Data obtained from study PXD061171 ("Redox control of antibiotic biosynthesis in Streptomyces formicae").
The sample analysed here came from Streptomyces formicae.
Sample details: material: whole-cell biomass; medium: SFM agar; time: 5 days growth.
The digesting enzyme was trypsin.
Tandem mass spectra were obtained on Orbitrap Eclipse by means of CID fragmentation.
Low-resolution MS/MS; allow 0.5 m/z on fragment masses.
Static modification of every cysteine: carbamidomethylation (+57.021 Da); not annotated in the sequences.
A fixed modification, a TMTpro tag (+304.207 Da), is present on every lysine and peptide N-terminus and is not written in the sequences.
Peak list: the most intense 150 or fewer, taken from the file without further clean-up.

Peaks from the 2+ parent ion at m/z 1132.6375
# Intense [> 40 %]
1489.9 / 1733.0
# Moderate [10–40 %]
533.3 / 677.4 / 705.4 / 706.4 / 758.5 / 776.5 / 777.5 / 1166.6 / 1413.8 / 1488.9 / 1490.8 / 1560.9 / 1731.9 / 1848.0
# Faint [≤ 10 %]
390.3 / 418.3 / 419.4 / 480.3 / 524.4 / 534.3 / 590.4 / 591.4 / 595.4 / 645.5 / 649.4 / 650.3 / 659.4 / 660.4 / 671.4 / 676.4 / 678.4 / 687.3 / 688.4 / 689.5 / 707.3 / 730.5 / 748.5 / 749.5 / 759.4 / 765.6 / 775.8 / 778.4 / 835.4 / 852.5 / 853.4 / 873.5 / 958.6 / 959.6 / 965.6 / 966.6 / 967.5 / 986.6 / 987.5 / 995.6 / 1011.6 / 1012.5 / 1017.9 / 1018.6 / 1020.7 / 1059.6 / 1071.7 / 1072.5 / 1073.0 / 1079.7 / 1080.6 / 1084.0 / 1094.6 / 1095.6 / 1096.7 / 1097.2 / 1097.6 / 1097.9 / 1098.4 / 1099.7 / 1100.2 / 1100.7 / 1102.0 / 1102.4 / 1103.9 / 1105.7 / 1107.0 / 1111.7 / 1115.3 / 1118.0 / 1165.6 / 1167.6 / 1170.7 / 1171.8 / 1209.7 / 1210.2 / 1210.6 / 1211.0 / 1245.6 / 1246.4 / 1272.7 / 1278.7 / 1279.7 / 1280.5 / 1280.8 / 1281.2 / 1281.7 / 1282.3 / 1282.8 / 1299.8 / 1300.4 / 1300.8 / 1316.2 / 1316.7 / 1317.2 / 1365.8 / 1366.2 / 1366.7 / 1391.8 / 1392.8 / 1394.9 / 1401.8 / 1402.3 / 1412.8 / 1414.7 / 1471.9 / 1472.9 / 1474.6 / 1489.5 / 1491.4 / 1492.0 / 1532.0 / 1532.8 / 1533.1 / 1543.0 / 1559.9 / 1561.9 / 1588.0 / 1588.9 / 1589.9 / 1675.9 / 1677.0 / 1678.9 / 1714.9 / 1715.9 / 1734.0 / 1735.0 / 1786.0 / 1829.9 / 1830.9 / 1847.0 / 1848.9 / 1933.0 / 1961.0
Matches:
#1 LDGSVPLLAELFPQFASR [confident, 99%]
Elemental formula: C99[13C]7H167N23[15N]2O29
Calculated monoisotopic mass: 2263.2537 Da
Precursor error: +3.0 ppm
Share of listed intensity explained: 41%
Measured neutral mass: 2263.260 Da
Order not shown by the fragments: G3-S4, P6-L7, P13-R18
Fragment matches: y13+ = 1488.9, b5+ = 776.5, b2+ = 533.3, y6+ = 705.4, b4+ = 677.4, b5+ isotope = 777.5, y6+ isotope = 706.4, y16+ = 1731.9, b5-H2O+ = 758.5, b12+ = 1559.9, a5+ = 748.5, y10+ = 1165.6, y7+ = 852.5, b8+ = 1099.7, y8+ = 965.6, b11+ = 1412.8, b4+ isotope = 678.4, b7+ = 986.6, b10+ = 1299.8, y9+ = 1094.6, b2+ isotope = 534.3, b7+ isotope = 987.5, b4-H2O+ = 659.4, b1+ = 418.3, y11+ = 1278.7, b9+ = 1170.7, a4+ = 649.4, y14+ = 1588.0, y6-NH3+ = 688.4, b4-H2O+ isotope = 660.4, b1+ isotope = 419.4, y6-NH3+ isotope = 689.5